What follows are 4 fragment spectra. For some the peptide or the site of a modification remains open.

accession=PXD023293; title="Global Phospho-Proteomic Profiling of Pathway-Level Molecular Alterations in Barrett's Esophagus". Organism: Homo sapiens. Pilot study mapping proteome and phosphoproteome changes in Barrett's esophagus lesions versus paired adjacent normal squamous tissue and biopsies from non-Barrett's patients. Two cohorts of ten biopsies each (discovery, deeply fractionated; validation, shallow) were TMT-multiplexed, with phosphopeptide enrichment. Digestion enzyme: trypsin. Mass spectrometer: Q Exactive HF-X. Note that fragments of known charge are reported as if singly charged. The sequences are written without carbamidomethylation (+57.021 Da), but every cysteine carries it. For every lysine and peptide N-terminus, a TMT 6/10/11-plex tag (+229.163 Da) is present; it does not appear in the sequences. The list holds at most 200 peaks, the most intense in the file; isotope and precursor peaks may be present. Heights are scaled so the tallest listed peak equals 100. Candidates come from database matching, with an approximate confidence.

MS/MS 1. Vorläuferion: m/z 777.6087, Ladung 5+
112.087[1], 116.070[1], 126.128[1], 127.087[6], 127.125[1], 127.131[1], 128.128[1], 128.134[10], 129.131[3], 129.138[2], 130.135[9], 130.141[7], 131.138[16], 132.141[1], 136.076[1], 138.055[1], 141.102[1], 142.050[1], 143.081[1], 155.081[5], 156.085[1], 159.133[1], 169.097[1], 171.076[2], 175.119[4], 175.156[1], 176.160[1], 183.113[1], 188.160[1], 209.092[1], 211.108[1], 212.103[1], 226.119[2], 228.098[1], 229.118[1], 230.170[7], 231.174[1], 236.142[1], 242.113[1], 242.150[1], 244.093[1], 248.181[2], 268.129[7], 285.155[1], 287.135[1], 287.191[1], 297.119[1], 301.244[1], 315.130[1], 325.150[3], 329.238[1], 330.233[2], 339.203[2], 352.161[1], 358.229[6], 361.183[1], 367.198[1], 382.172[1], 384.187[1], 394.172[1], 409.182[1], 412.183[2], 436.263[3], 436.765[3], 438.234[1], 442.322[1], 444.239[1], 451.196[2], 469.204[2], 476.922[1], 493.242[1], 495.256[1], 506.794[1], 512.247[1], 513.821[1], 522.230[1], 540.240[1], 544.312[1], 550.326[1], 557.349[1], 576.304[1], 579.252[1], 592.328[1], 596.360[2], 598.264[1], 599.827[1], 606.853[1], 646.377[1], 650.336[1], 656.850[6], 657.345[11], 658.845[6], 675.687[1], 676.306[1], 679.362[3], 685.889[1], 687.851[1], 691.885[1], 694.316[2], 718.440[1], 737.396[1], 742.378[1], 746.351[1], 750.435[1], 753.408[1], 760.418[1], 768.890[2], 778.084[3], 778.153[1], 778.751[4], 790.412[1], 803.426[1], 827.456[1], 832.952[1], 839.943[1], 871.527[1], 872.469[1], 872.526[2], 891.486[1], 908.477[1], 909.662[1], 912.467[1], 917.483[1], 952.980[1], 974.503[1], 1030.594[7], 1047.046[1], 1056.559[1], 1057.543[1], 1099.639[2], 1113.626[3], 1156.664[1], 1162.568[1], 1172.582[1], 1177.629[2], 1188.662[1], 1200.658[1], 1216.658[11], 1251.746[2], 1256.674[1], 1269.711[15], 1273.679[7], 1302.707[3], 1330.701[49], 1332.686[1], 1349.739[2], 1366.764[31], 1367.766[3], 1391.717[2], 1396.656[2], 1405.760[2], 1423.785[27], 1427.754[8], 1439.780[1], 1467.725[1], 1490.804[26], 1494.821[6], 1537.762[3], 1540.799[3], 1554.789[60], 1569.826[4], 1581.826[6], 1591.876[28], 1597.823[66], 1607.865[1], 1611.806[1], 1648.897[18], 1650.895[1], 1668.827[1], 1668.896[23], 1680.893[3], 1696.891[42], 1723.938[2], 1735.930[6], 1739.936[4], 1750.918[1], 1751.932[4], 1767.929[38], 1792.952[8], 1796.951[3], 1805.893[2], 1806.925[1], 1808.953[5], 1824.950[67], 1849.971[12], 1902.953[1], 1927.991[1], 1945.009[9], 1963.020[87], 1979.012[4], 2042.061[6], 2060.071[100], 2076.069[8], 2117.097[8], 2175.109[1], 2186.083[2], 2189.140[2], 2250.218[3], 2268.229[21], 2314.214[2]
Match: GAP[Oxidation]GEKGEGGP[Oxidation]P[Oxidation]GVAGPP[Oxidation]GGSGPAGPP[Oxidation]GPQGVKGER, probability 35%; or GAP[Oxidation]GEKGEGGPP[Oxidation]GVAGP[Oxidation]P[Oxidation]GGSGPAGPP[Oxidation]GPQGVKGER, probability 25%; or GAP[Oxidation]GEKGEGGP[Oxidation]PGVAGP[Oxidation]P[Oxidation]GGSGPAGPP[Oxidation]GPQGVKGER, probability 10%; or none of these, probability 30%
The fragments leave the site open.
Precursor neutral mass: 3883.007 Da
Fragment assignments (best match):
y1	175.119
y3	361.183
y4	718.440
y8	1099.639
y8++	550.326
y9	1156.664
y10	1269.711
y11	1366.764
y12	1423.785
y13	1494.821
y14	1591.876
y15	1648.897
y16	1735.930
y17	1792.952
y18	1849.971
y19	1963.020
y20	2060.071
y21	2117.097
b1	287.191
b2	358.229
b5	657.345
b8	1200.658
b11	1427.754
b12	1540.799
b13	1597.823
b14	1696.891
b15	1767.929
b16	1824.950
y2-NH3	287.135
y11-NH3	1349.739
y19-H2O	1945.009
y20-H2O	2042.061
b13-H2O++	790.412
b14-H2O++	839.943
b16-H2O	1806.925
a2	330.233
a13	1569.826
a14	1668.896
a15	1739.936
a16	1796.951
GP-CO internal	127.087
PA-CO internal	141.102
P[Oxidation]G-CO internal	143.081
GP internal	155.081
PA internal	169.097
P[Oxidation]G internal	171.076
PP[Oxidation]-CO internal	183.113
PP[Oxidation] internal	211.108
PQ internal	226.119
GGP[Oxidation] internal	228.098
AP[Oxidation]G internal	242.113
GEG internal	244.093
GPP[Oxidation] internal	268.129
QGV internal	285.155
P[Oxidation]GGS internal	315.130
GPP[Oxidation]G internal	325.150
PP[Oxidation]GGS internal	412.183
PP[Oxidation]GGSG internal	469.204
PP[Oxidation]GPQ internal	493.242
P[Oxidation]GVAGP internal	495.256
immonium R-NH3	112.087
cleaved tag	230.170
tag reporter	126.128
tag reporter	127.125
tag reporter	127.131
tag reporter	128.128
tag reporter	128.134
tag reporter	129.131
tag reporter	129.138
tag reporter	130.135
tag reporter	130.141
tag reporter	131.138
tag reporter M+1	132.141
GP internal M+1	156.085
cleaved tag M+1	231.174
y11 M+1	1367.766

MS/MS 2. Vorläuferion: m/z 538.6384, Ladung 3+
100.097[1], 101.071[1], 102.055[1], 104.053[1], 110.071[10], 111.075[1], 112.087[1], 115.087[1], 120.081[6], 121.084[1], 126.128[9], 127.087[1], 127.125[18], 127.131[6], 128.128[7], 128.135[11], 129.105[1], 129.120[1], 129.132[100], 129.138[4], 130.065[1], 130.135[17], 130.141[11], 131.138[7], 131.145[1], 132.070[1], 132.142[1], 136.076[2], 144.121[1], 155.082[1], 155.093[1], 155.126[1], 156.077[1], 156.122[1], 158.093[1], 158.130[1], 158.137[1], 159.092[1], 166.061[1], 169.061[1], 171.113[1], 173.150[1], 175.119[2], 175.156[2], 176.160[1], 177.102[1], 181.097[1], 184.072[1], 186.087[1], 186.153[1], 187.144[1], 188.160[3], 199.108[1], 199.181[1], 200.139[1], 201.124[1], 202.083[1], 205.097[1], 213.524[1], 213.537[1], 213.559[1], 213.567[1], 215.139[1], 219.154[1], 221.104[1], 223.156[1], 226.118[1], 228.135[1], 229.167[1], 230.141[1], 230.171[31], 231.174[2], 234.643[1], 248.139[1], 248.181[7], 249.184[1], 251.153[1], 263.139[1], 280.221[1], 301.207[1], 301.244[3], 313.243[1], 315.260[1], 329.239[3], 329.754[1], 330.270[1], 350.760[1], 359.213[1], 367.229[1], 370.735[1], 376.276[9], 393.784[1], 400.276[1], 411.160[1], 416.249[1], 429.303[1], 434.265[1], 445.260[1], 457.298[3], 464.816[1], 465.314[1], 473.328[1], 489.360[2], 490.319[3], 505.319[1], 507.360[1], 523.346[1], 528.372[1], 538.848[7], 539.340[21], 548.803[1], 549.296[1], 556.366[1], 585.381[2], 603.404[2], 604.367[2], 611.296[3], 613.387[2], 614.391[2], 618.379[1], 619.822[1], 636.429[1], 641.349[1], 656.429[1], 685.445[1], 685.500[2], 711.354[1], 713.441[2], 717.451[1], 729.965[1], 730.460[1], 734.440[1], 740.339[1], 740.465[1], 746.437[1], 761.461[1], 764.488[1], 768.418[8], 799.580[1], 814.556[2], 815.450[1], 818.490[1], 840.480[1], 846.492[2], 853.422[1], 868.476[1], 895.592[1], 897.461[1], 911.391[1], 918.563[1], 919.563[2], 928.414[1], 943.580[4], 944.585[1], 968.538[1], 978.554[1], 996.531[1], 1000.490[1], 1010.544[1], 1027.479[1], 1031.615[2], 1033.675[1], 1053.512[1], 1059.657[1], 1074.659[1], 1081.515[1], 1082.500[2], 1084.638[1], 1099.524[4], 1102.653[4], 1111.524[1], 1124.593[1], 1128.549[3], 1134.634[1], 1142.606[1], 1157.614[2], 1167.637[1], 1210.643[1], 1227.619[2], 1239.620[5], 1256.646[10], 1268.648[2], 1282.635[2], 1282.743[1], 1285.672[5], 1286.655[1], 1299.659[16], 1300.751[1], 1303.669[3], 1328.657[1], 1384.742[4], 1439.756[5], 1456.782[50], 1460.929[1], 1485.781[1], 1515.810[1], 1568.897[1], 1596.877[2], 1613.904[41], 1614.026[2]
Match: VQFLEQQNK and a sodium ion in place of a proton (+21.982 Da), position not fixed by the fragments, probability 40%; or none of these, probability 60%
Precursor neutral mass: 1612.893 Da
Fragment assignments:
y1	376.276
y2	490.319
y3	618.379
y4	746.437
y5	897.461
y6	1010.544
y7	1157.614
y8	1285.672
b1	329.239
b2	457.298
b3	604.367
b4	717.451
b5	868.476
b6	996.531
b7	1124.593
y8-NH3	1268.648
a1	301.244
a2	429.303
a5	840.480
a6	968.538
parent	1613.904
immonium Q	101.071
immonium F	120.081
cleaved tag	230.171
tag reporter	126.128
tag reporter	127.125
tag reporter	127.131
tag reporter	128.128
tag reporter	128.135
tag reporter	129.132
tag reporter	129.138
tag reporter	130.135
tag reporter	130.141
tag reporter	131.138
tag reporter	131.145
immonium F M+1	121.084
tag reporter M+1	132.142
cleaved tag M+1	231.174

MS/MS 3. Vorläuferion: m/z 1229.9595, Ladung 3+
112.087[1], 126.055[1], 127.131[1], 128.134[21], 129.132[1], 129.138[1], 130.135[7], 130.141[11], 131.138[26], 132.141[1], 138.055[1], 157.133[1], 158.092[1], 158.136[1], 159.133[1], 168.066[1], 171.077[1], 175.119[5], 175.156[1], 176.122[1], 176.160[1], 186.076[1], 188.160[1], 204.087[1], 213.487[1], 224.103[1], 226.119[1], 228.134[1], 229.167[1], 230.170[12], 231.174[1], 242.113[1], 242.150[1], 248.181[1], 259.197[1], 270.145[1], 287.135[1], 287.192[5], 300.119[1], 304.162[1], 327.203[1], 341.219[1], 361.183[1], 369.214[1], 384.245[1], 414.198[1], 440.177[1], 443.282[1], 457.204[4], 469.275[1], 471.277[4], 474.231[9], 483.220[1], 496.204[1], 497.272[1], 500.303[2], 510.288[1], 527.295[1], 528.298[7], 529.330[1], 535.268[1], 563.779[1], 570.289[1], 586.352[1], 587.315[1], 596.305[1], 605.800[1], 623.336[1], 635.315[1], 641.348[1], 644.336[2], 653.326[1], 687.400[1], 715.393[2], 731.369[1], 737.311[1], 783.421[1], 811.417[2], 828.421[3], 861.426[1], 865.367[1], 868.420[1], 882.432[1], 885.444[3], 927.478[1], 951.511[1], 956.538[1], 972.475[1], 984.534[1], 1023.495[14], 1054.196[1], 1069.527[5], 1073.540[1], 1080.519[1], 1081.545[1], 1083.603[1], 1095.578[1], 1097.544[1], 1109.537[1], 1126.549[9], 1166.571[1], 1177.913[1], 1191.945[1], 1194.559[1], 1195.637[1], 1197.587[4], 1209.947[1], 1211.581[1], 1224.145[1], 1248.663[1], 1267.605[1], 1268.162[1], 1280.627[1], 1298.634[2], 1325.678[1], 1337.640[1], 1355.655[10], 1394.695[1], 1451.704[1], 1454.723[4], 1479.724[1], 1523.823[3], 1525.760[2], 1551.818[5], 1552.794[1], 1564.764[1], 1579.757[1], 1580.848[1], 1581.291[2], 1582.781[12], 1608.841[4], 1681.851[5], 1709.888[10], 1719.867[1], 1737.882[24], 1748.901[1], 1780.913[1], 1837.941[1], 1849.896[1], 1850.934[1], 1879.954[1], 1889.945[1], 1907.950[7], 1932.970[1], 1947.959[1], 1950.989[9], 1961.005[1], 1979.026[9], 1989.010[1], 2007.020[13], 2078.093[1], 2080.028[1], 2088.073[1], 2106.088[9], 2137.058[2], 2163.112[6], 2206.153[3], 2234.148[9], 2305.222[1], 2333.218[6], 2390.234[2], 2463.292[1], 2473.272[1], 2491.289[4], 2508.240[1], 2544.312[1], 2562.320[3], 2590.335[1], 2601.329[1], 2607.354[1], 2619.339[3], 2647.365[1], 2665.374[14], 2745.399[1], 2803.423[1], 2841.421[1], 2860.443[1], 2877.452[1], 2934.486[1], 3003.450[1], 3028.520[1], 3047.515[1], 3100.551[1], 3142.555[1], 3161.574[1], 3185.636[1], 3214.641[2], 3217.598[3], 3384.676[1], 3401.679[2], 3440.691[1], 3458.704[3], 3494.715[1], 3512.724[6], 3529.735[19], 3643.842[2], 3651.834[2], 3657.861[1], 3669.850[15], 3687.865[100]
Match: GPSGP[Oxidation]P[Oxidation]GPDGNKGEP[Oxidation]GVVGAVGTAGPSGPSGLP[Oxidation]GER, probability 75%; or none of these, probability 25%
Precursor neutral mass: 3686.857 Da
Fragment assignments:
y1	175.119
y2	304.162
y3	361.183
y4	474.231
y5	587.315
y6	644.336
y7	731.369
y8	828.421
y9	885.444
y10	972.475
y11	1069.527
y11++	535.268
y12	1126.549
y12++	563.779
y13	1197.587
y14	1298.634
y15	1355.655
y16	1454.723
y17	1525.760
y18	1582.781
y19	1681.851
y20	1780.913
y21	1837.941
y22	1950.989
y23	2080.028
y24	2137.058
y27	2665.374
y29	2877.452
y30	2934.486
y31	3047.515
y33	3217.598
y35	3401.679
b1	287.192
b2	384.245
b3	471.277
b4	528.298
b5	641.348
b7	811.417
b9	1023.495
b10	1080.519
b11	1194.559
b12	1551.818
b13	1608.841
b14	1737.882
b15	1850.934
b16	1907.950
b17	2007.020
b18	2106.088
b19	2163.112
b20	2234.148
b21	2333.218
b22	2390.234
b23	2491.289
b24	2562.320
b25	2619.339
b27	2803.423
b28	2860.443
b32	3214.641
y1-NH3	158.092
y2-NH3	287.135
y4-NH3	457.204
y5-NH3	570.289
y9-NH3	868.420
y14-H2O	1280.627
y15-H2O	1337.640
y18-H2O	1564.764
y22-H2O	1932.970
y26-H2O	2590.335
y27-H2O	2647.365
y32-H2O	3142.555
b4-H2O	510.288
b5-H2O	623.336
b14-H2O	1719.867
b16-H2O	1889.945
b17-H2O	1989.010
b18-H2O	2088.073
b19-NH3++	1073.540
b23-H2O	2473.272
b24-H2O	2544.312
b25-H2O	2601.329
a1	259.197
a3	443.282
a4	500.303
a7	783.421
a11	1166.571
a12	1523.823
a13	1580.848
a14	1709.888
a16	1879.954
a17	1979.026
a18	2078.093
a20	2206.153
a21	2305.222
a23	2463.292
parent	3687.865
GP[Oxidation] internal	171.077
PSG-H2O internal	224.103
AGP internal	226.119
VGA internal	228.134
PSG internal	242.113
P[Oxidation]GV internal	270.145
GEP[Oxidation] internal	300.119
VVGA internal	327.203
P[Oxidation]GVV internal	369.214
P[Oxidation]GPDG internal	440.177
PSGPSG internal	483.220
P[Oxidation]P[Oxidation]GPD internal	496.204
P[Oxidation]GVVGA internal	497.272
GNK internal	529.330
GNKG internal	586.352
immonium R-NH3	112.087
cleaved tag	230.170
tag reporter	127.131
tag reporter	128.134
tag reporter	129.132
tag reporter	129.138
tag reporter	130.135
tag reporter	130.141
tag reporter	131.138
tag reporter M+1	132.141
y1 M+1	176.122
cleaved tag M+1	231.174

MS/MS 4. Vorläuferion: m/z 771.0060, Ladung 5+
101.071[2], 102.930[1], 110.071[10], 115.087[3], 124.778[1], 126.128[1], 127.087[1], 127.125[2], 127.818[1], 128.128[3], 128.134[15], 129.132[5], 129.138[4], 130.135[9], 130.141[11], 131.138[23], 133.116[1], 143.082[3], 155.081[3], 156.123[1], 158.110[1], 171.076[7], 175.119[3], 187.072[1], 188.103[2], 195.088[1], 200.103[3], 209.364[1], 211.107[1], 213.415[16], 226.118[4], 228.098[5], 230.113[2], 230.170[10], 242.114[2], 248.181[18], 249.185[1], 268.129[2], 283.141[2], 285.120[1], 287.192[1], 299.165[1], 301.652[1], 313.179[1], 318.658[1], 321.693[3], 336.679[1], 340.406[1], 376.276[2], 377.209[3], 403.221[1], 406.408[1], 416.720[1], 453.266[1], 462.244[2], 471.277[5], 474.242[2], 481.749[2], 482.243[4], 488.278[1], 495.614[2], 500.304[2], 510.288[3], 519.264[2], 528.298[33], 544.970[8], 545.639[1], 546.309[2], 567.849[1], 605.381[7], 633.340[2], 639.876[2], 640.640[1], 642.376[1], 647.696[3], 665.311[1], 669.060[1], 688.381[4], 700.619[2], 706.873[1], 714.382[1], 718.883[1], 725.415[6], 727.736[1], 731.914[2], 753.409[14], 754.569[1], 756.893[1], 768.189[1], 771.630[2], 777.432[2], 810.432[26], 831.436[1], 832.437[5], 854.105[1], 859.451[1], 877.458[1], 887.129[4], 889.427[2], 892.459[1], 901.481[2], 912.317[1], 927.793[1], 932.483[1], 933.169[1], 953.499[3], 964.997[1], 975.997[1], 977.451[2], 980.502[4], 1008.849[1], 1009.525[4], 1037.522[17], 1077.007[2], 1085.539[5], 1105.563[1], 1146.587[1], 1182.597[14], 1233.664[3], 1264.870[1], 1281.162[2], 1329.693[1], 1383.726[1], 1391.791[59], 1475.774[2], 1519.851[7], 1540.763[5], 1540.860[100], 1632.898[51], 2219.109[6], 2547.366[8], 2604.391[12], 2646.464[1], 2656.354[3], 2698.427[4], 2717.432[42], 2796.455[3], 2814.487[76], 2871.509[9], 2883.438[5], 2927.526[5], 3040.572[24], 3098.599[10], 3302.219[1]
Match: GPSGPQGP[Oxidation]GGPP[Oxidation]GP[Oxidation]KGNSGEP[Oxidation]GAP[Oxidation]GSKGDTGAK, probability 55%; or GPSGPQGP[Oxidation]GGP[Oxidation]P[Oxidation]GPKGNSGEP[Oxidation]GAP[Oxidation]GSKGDTGAK, probability 15%; or none of these, probability 30%
The fragments leave the site open.
Precursor neutral mass: 3849.994 Da
Fragment assignments (best match):
y1	376.276
y4	605.381
y6	777.432
y7++	567.849
y9++	639.876
y10	1391.791
y11++	731.914
y11+++	488.278
y12	1519.851
y13	1632.898
y13+++	544.970
y16++	953.499
y20	2547.366
y21	2604.391
y22	2717.432
y23	2814.487
y24	2871.509
y27	3098.599
b1	287.192
b3	471.277
b4	528.298
b6	753.409
b7	810.432
b9	980.502
b10	1037.522
b20	2219.109
y23-H2O	2796.455
b3-H2O	453.266
b4-H2O	510.288
b17-NH3++	964.997
a4	500.304
a6	725.415
a10	1009.525
GP-CO internal	127.087
GP[Oxidation]-CO internal	143.082
GP internal	155.081
GP[Oxidation] internal	171.076
GE internal	187.072
PP[Oxidation] internal	211.107
PQ internal	226.118
GP[Oxidation]G internal	228.098
TGA internal	230.113
PSG internal	242.114
GPP[Oxidation] internal	268.129
GPQ internal	283.141
GP[Oxidation]GG internal	285.120
P[Oxidation]KGN internal	642.376
immonium Q	101.071
cleaved tag	230.170
tag reporter	126.128
tag reporter	127.125
tag reporter	128.128
tag reporter	128.134
tag reporter	129.132
tag reporter	129.138
tag reporter	130.135
tag reporter	130.141
tag reporter	131.138